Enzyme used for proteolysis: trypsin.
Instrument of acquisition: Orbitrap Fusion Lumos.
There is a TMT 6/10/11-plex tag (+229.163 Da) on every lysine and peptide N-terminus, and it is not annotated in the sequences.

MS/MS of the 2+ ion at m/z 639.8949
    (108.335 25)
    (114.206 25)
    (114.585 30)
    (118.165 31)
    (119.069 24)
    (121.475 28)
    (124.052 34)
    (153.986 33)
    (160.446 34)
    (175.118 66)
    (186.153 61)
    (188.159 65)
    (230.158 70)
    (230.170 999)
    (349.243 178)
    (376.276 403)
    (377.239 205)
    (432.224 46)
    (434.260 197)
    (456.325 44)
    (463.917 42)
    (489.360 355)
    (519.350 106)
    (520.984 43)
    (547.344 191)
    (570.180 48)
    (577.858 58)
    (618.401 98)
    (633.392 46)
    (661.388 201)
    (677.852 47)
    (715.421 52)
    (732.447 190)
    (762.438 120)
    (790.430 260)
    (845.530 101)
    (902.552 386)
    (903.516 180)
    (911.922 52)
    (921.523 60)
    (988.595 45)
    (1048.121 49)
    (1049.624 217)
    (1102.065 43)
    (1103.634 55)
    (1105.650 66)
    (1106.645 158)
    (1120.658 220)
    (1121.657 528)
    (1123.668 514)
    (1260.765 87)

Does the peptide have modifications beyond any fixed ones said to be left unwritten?
No modification to report.

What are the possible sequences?
FGLNELK
Conf.: 99%

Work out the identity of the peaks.
376.28 → y1
489.36 → y2
618.40 → y3
732.45 → y4
845.53 → y5
902.55 → y6
377.24 → b1
434.26 → b2
547.34 → b3
661.39 → b4
790.43 → b5
903.52 → b6
715.42 → y4-17
349.24 → a1
519.35 → a3
633.39 → a4
762.44 → a5
230.17 → tag ion